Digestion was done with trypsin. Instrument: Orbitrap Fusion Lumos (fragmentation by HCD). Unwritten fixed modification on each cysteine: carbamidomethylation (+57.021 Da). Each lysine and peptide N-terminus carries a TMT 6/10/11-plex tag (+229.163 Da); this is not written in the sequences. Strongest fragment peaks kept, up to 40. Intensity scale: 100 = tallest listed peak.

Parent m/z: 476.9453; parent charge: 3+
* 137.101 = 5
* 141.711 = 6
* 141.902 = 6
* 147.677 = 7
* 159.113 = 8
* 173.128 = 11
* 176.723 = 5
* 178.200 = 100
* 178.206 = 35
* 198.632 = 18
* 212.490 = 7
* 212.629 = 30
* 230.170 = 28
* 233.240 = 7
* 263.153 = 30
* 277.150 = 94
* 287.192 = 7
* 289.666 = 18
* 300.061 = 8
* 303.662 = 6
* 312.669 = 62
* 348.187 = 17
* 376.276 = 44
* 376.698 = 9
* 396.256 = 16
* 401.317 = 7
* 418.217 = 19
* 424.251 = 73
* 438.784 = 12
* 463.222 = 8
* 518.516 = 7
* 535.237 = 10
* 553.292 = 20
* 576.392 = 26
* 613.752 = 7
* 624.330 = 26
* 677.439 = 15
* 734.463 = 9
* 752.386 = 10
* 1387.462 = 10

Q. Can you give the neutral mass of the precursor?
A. It comes to 1427.814 Da, via (m/z − 1.00728) × 3.

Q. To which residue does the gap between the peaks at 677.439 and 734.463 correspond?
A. The step is 57.024; glycine (G) has residue mass 57.021 and matches it.

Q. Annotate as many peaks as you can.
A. y(1) at 376.276 | y(3) at 576.392 | y(4) at 677.439 | y(5) at 734.463 | b(1) at 287.192 | b(2) at 424.251 | b(2)^2+ at 212.629 | b(3) at 553.292 | b(3)^2+ at 277.150 | b(4) at 624.330 | b(4)^2+ at 312.669 | b(5)^2+ at 348.187 | b(6) at 752.386 | b(6)^2+ at 376.698 | b(4)-18^2+ at 303.662 | b(7)-18^2+ at 418.217 | a(2) at 396.256 | intact tag at 230.170

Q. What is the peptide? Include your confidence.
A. {"GHEAAGTVTK": 0.99}

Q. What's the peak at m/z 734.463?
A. Peak m/z 734.463 -> y(5): the last 5 residues (GTVTK), charge 1+.

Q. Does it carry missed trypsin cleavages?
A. No missed cleavages.

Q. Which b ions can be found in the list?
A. b1, b2, b3, b4, b5 and b6.